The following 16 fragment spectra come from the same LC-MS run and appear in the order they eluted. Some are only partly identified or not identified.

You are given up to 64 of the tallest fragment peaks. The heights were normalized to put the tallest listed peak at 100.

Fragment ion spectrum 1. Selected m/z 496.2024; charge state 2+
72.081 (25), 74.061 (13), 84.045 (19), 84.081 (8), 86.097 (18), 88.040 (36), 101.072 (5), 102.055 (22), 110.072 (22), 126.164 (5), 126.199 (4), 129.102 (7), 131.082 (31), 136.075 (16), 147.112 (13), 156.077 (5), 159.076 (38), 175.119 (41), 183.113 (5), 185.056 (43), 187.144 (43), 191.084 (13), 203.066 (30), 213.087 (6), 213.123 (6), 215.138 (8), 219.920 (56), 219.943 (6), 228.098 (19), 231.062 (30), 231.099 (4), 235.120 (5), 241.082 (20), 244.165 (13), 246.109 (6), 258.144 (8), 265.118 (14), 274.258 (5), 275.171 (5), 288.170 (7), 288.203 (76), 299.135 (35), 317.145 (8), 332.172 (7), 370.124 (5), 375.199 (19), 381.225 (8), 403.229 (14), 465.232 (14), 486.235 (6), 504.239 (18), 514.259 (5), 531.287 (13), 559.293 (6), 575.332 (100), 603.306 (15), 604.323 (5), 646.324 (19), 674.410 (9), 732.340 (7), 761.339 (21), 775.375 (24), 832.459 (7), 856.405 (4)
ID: DDDDQDIR, 99%
Share of listed intensity explained: 29%
Cleavages seen: 6 of 7
Peak assignments:
mz,ion
84.045,imm(Q-NH3)
86.097,imm(L/I)
88.040,a(1)
101.072,imm(Q)
175.119,y(1)
203.066,a(2)
231.062,b(2)
288.203,y(2)
403.229,y(3)
514.259,y(4)-NH3
531.287,y(4)
646.324,y(5)
761.339,y(6)

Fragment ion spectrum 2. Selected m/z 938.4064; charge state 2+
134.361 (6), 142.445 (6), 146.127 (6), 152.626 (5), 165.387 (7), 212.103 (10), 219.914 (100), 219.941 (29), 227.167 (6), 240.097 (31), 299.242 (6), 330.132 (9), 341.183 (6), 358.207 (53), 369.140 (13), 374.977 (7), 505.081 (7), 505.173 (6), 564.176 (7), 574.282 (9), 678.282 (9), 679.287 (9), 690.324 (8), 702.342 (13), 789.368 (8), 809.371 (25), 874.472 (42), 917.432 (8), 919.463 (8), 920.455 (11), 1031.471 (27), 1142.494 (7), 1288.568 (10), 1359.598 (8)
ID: EQEEAEQNQSGATDPNK selected as M+1, 99%
Share of listed intensity explained: 37%
Cleavages seen: 8 of 16
Peak assignments:
mz,ion
240.097,b(2)-H2O
341.183,y(3)-NH3
358.207,y(3)
369.140,b(3)-H2O
574.282,y(5)
702.342,y(7)
789.368,y(8)
917.432,y(9)
1031.471,y(10)
1142.494,y(11)-NH3
1288.568,y(12)
1359.598,y(13)

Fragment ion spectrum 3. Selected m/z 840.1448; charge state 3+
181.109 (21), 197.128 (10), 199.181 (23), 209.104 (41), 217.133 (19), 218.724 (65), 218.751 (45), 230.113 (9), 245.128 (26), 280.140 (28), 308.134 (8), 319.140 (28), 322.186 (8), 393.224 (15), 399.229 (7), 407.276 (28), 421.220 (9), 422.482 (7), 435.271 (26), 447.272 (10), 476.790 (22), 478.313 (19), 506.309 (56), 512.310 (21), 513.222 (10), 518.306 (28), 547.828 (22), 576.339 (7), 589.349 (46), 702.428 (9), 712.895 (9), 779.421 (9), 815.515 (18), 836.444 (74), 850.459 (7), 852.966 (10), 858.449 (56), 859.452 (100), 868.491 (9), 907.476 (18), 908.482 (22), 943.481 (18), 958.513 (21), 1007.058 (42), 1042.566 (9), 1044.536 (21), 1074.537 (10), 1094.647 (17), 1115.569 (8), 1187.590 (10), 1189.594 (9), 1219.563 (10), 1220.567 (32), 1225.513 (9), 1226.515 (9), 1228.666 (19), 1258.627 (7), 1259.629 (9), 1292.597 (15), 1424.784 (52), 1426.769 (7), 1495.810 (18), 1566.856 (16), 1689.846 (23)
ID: IIAHAPVLHAAPVLAHAPLLH[+57.0215]HY, 75%; or other, 25%
Peak assignments:
mz,ion
199.181,a(2)
280.140,int AHA
319.140,y(2)
322.186,int IAH
393.224,int IAHA
407.276,a(4)
435.271,b(4)
447.272,int PVLH
476.790,b(9) 2+
478.313,a(5)
506.309,b(5)
512.310,b(10) 2+
513.222,y(3)
518.306,int PLLH[+57.0215]
547.828,b(11) 2+
589.349,int PVLHAA
702.428,b(7)
712.895,y(12) 2+
815.515,b(8)
836.444,y(6)
907.476,y(7)
1007.058,y(18) 2+
1042.566,y(19) 2+
1044.536,y(8)
1094.647,b(11)
1115.569,y(9)
1228.666,y(10)
1424.784,y(12)
1495.810,y(13)
1566.856,y(14)

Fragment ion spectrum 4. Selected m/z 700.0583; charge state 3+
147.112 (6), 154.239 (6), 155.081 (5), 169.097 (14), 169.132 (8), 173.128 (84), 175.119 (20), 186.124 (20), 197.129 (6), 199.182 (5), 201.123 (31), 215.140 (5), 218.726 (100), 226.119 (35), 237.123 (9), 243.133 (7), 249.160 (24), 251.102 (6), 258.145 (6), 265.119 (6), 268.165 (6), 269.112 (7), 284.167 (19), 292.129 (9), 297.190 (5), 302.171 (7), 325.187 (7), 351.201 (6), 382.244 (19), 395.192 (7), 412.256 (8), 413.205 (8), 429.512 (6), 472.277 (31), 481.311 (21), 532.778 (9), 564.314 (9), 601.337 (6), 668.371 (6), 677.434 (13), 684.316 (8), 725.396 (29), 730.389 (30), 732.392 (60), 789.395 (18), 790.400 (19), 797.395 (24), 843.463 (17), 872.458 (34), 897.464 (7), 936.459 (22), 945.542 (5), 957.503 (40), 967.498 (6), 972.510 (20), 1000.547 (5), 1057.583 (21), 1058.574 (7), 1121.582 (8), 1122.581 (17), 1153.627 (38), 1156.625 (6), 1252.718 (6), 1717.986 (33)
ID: unidentified

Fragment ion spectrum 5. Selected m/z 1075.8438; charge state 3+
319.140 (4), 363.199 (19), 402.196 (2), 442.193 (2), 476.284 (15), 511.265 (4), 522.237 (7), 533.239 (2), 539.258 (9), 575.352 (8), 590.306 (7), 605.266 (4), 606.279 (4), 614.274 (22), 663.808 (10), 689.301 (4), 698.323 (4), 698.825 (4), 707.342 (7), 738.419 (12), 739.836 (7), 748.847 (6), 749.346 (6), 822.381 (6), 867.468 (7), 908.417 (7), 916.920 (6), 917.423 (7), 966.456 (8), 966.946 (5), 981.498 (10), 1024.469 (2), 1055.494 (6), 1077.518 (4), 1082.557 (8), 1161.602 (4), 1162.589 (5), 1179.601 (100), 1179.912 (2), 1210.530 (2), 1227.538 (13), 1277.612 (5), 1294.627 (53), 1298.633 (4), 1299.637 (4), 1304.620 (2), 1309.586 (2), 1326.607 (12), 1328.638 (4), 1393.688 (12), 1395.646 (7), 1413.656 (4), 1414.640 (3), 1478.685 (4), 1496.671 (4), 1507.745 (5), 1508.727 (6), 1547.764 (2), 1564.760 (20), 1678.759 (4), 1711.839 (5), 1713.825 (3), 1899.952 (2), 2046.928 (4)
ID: TDK[+57.0215]HPASNFGDVSTFGNVDPTNEYVISTR, 35%; or [+57.0215]-TDKHPASNFGDVSTFGNVDPTNEYVISTR, 30%; or other, 35%
Peak assignments for the leading candidate:
mz,ion
319.140,int NFG
363.199,y(3)
402.196,b(3)
442.193,int PTNE
476.284,y(4)
511.265,a(4)
522.237,b(4)-NH3
539.258,b(4)
575.352,y(5)
590.306,y(10) 2+
605.266,b(11)-H2O 2+
614.274,b(11) 2+
663.808,b(12) 2+
698.323,b(13)-H2O 2+
698.825,b(13)-H2O 2+ iso1
707.342,b(6)
738.419,y(6)
748.847,b(14)-H2O 2+
749.346,b(14)-NH3 2+
822.381,b(15)-H2O 2+
867.468,y(7)
908.417,b(8)
916.920,b(17) 2+
917.423,b(17) 2+ iso1
966.456,b(18) 2+
981.498,y(8)
1055.494,b(9)
1077.518,y(20)-NH3 2+
1082.557,y(9)
1161.602,y(10)-H2O
1162.589,y(10)-NH3
1179.601,y(10)
1210.530,b(11)-NH3
1227.538,b(11)
1277.612,y(11)-NH3
1294.627,y(11)
1309.586,b(12)-NH3
1326.607,b(12)
1393.688,y(12)
1395.646,b(13)-H2O
1413.656,b(13)
1496.671,b(14)-H2O
1507.745,y(13)
1564.760,y(14)
1711.839,y(15)
2046.928,b(19)

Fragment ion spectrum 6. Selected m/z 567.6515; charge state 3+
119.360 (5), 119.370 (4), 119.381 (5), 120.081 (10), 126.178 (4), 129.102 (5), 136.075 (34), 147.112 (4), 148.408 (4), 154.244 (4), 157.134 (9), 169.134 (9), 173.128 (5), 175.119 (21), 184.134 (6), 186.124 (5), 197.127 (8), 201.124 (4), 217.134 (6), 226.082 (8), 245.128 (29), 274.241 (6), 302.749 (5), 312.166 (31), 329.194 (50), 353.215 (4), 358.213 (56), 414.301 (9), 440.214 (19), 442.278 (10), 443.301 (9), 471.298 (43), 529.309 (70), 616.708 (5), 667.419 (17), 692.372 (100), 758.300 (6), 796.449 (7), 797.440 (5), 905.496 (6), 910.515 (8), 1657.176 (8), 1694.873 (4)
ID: PFLLPVENVYSIPGR, 99%
Share of listed intensity explained: 79%
Cleavages seen: 9 of 14
Peak assignments:
mz,ion
120.081,imm(F)
136.075,imm(Y)
169.134,int PV-CO
173.128,int SI-CO
175.119,y(1)
197.127,int PV
201.124,int SI
217.134,a(2)
245.128,b(2)
312.166,y(3)-NH3
329.194,y(3)
358.213,b(3)
440.214,int PVEN
442.278,y(4)
443.301,a(4)
471.298,b(4)
529.309,y(5)
667.419,b(6)
692.372,y(6)

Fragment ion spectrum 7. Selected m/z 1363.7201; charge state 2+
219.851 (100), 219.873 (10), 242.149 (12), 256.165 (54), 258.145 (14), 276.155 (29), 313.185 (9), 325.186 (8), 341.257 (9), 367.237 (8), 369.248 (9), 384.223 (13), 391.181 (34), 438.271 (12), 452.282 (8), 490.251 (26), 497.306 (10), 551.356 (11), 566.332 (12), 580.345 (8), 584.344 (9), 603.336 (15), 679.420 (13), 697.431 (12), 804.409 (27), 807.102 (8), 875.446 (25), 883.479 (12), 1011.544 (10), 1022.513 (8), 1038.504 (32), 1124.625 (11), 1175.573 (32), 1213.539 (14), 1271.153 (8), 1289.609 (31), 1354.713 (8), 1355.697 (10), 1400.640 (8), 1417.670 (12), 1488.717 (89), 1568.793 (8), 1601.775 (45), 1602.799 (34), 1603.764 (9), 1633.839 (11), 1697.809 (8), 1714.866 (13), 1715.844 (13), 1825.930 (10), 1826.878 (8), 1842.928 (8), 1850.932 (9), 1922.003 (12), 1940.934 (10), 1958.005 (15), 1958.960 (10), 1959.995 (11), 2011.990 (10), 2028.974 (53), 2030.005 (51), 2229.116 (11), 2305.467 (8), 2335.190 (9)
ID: IAALQTVADQLIAQNHYASNLVDEK selected as M+1, 99%
Share of listed intensity explained: 64%
Cleavages seen: 19 of 24
Peak assignments:
mz,ion
242.149,int LQ
256.165,b(3)
258.145,y(2)-H2O
276.155,y(2)
313.185,int ALQ
341.257,a(4)
369.248,b(4)
384.223,int AALQ
391.181,y(3)
490.251,y(4)
497.306,b(5)
580.345,b(6)-H2O
603.336,y(5)
679.420,b(7)-H2O
697.431,b(7)
804.409,y(7)
875.446,y(8)
883.479,b(9)
1011.544,b(10)
1038.504,y(9)
1124.625,b(11)
1175.573,y(10)
1271.153,y(23) 2+
1289.609,y(11)
1354.713,p-NH3 2+
1400.640,y(12)-NH3
1417.670,y(12)
1488.717,y(13)
1601.775,y(14)
1714.866,y(15)
1825.930,y(16)-NH3
1842.928,y(16)
1922.003,b(18)
1940.934,y(17)-NH3
2011.990,y(18)-NH3
2028.974,y(18)
2229.116,y(20)

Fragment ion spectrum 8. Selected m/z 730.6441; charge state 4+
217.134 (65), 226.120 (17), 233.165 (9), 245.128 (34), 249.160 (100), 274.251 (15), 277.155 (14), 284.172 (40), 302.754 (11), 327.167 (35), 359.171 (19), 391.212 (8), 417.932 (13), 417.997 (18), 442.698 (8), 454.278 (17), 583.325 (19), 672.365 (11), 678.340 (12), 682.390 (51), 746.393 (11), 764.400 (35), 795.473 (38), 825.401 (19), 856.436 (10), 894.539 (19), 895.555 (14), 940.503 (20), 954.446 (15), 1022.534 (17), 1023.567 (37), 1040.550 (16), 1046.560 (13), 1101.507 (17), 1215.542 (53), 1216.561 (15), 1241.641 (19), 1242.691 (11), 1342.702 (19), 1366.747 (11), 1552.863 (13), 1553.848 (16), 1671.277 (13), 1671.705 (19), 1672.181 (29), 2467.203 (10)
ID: YIANLGHGITPQTPITSMEVLVEAVHK selected as M+1, 85%; or other, 15%
Share of listed intensity explained: 42%
Cleavages seen: 11 of 26
Peak assignments:
mz,ion
226.120,int PQ
249.160,a(2)
277.155,b(2)
284.172,y(2)
327.167,int TPQ
454.278,y(4)
583.325,y(5)
682.390,y(6)
795.473,y(7)
894.539,y(8)
1022.534,b(10)-H2O
1040.550,b(10)
1241.641,y(11)
1342.702,y(12)
1552.863,y(14)

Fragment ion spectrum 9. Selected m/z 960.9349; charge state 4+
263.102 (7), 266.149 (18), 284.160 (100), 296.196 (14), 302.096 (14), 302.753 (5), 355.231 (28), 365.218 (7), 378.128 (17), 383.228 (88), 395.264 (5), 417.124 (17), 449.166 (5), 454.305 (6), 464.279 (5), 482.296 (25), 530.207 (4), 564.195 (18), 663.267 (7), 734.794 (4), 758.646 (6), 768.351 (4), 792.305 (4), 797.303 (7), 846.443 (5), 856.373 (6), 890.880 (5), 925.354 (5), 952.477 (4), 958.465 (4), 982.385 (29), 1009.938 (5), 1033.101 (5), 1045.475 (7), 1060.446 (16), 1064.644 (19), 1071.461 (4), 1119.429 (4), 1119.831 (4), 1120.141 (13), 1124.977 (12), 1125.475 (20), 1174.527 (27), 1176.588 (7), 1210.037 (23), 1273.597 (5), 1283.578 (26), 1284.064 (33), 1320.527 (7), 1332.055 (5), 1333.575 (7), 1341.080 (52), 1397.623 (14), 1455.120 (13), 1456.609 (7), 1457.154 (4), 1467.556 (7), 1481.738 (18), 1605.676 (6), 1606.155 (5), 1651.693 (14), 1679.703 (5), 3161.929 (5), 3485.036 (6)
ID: SPVVVFDDADIDFAVETTHEALFSNHGQSC[+57.0215]C[+57.0215]AGSR selected as M+2, 99%
Share of listed intensity explained: 75%
Cleavages seen: 20 of 34
Peak assignments:
mz,ion
263.102,int FD
266.149,b(3)-H2O
284.160,b(3)
296.196,int PVV
302.096,int DDA
355.231,a(4)
365.218,b(4)-H2O
378.128,int FDD
383.228,b(4)
395.264,int PVVV
417.124,int DDAD
449.166,int FDDA
454.305,a(5)
464.279,b(5)-H2O
482.296,b(5)
797.303,y(7)
890.880,y(16) 2+
925.354,y(8)
982.385,y(9)
1009.938,y(18) 2+
1045.475,b(10)
1060.446,y(19) 2+
1119.429,y(10)
1119.831,y(30) 3+
1124.977,y(20) 2+
1125.475,y(20) 2+ iso1
1174.527,y(21) 2+
1210.037,y(22) 2+
1273.597,b(12)
1283.578,y(23) 2+
1320.527,y(12)
1332.055,y(24)-H2O 2+
1341.080,y(24) 2+
1397.623,y(25) 2+
1455.120,y(26) 2+
1605.676,y(29) 2+
1651.693,y(15)

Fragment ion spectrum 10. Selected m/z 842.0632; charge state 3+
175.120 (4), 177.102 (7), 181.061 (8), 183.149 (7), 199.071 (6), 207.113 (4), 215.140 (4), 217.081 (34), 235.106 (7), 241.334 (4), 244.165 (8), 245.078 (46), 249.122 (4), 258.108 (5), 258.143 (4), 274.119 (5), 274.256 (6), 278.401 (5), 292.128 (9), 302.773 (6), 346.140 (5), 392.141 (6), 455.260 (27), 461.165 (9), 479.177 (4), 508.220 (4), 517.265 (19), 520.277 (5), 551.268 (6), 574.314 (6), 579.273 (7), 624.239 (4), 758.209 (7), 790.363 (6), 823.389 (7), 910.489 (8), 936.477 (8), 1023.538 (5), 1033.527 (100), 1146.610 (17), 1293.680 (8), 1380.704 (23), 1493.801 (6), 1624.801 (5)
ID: DEFSYQEMISFLPLC[+57.0215]AHPNPK selected as M+1, 99%
Share of listed intensity explained: 74%
Cleavages seen: 12 of 20
Peak assignments:
mz,ion
207.113,int FS-CO
217.081,a(2)
235.106,int FS
244.165,y(2)
245.078,b(2)
258.108,int QE
292.128,int YQ
392.141,b(3)
455.260,y(4)
461.165,b(4)-H2O
479.177,b(4)
517.265,y(9) 2+
579.273,int PLC[+57.0215]AH
624.239,b(5)-H2O
823.389,y(7)
936.477,y(8)
1033.527,y(9)
1146.610,y(10)
1293.680,y(11)
1380.704,y(12)
1493.801,y(13)

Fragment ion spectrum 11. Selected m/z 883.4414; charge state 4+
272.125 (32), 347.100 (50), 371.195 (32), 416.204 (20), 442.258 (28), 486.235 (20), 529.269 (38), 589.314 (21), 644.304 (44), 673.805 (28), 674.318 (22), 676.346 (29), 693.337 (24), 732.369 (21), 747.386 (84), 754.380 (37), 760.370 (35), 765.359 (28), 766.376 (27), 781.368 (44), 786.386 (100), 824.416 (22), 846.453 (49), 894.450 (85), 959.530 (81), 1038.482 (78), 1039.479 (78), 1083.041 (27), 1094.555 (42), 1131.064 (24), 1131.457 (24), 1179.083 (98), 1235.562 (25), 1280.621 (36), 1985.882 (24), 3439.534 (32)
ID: AC[+57.0215]DLDWIAILPPHIADEPATAYTVLHDEAPGR selected as M+3, 60%; or other, 40%
Peak assignments:
mz,ion
347.100,b(3)
486.235,int DWIA
529.269,y(5)
644.304,y(6)
781.368,y(7)
786.386,y(22) 3+
894.450,y(8)
1094.555,y(10)
1179.083,y(22) 2+

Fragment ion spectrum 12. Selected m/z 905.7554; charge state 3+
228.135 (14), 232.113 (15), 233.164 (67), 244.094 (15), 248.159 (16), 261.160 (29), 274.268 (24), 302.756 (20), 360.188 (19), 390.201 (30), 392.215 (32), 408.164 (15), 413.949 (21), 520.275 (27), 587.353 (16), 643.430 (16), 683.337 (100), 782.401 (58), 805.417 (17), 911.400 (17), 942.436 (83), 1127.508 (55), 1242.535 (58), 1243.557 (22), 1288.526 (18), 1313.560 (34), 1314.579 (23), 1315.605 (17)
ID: LFEMFDQLYTLADGQC[+57.0215]VYQGSTK selected as M+1, 99%
Share of listed intensity explained: 71%
Cleavages seen: 12 of 22
Peak assignments:
mz,ion
233.164,a(2)
244.094,int DQ
248.159,y(2)
261.160,b(2)
390.201,b(3)
392.215,y(4)
520.275,y(5)
683.337,y(6)
782.401,y(7)
911.400,b(7)
942.436,y(8)
1127.508,y(10)
1242.535,y(11)
1313.560,y(12)

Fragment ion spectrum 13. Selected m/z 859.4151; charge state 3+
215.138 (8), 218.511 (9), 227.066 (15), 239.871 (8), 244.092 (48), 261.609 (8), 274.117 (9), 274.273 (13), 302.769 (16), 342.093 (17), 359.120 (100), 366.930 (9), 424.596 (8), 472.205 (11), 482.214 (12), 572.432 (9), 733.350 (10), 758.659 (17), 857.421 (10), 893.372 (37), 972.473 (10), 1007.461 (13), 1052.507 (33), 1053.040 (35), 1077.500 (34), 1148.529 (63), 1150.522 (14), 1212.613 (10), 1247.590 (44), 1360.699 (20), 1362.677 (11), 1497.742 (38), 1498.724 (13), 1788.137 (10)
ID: DQDIYVNMVHLVAALC[+57.0215]ENSVER selected as M+1, 90%
Share of listed intensity explained: 69%
Cleavages seen: 10 of 21
Peak assignments:
mz,ion
227.066,b(2)-NH3
244.092,b(2)
342.093,b(3)-NH3
359.120,b(3)
472.205,b(4)
482.214,int NMVH
733.350,y(6)
893.372,y(7)
1052.507,y(18) 2+
1077.500,y(9)
1148.529,y(10)
1247.590,y(11)
1360.699,y(12)
1497.742,y(13)
1498.724,b(13)

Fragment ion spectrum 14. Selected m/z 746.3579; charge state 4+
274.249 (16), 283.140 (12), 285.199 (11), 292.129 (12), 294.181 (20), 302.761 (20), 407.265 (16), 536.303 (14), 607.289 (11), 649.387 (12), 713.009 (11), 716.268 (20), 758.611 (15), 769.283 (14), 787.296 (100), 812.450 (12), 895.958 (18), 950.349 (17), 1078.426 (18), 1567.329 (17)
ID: DDSGHGFAYQLGNLNHDINTYLELFK selected as M+1, 90%
Share of listed intensity explained: 71%
Cleavages seen: 10 of 25
Peak assignments:
mz,ion
292.129,int YQ
294.181,y(2)
407.265,y(3)
536.303,y(4)
649.387,y(5)
716.268,b(7)
769.283,b(8)-H2O
787.296,b(8)
812.450,y(6)
895.958,y(15) 2+
950.349,b(9)
1078.426,b(10)

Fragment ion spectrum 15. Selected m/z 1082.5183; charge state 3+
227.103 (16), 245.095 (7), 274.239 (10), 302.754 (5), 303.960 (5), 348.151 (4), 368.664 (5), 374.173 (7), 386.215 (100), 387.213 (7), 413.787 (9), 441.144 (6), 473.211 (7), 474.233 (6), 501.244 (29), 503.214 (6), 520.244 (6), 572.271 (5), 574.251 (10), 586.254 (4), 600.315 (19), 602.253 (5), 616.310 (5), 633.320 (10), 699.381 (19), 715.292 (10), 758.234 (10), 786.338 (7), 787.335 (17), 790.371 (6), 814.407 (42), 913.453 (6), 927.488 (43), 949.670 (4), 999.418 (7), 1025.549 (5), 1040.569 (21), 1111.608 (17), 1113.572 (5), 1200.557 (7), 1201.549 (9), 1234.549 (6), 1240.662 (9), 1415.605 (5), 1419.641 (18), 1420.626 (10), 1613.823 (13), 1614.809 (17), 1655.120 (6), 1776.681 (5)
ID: ALGYDLPM[+15.9949]VEEGQPDPEFEAILDVVDPNR selected as M+1, 98%
Share of listed intensity explained: 70%
Cleavages seen: 14 of 28
Peak assignments:
mz,ion
227.103,int PE
245.095,int PM[+15.9949]
374.173,int PEF
386.215,y(3)
473.211,int DLPM[+15.9949]
501.244,y(4)
503.214,int PEFE
520.244,b(5)
574.251,int PEFEA
586.254,int PDPEF
600.315,y(5)
602.253,int PM[+15.9949]VEE
633.320,b(6)
699.381,y(6)
715.292,int PDPEFE
814.407,y(7)
913.453,y(16) 2+
927.488,y(8)
1040.569,y(9)
1111.608,y(10)
1234.549,b(11)
1240.662,y(11)
1419.641,b(13)
1613.823,y(14)

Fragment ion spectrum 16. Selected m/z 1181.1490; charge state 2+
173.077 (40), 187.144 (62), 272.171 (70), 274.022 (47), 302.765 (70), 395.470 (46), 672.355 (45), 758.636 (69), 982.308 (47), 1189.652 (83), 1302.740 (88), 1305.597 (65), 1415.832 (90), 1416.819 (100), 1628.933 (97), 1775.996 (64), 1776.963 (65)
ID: TIPSWFGGVLLSEYVLNLVPR selected as M+1, 90%
Share of listed intensity explained: 48%
Cleavages seen: 6 of 20
Peak assignments:
mz,ion
187.144,a(2)
272.171,y(2)
1189.652,y(10)
1302.740,y(11)
1415.832,y(12)
1628.933,y(15)
1775.996,y(16)

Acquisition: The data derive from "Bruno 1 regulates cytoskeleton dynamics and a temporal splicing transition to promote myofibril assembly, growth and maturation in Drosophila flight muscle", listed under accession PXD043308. Source species: Drosophila melanogaster. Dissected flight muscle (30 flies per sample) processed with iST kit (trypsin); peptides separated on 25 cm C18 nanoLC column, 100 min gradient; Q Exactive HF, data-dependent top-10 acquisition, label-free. Experimental condition: material: flight muscle. Proteolytic enzyme: trypsin. Spectra were recorded on Q Exactive HF using HCD fragmentation.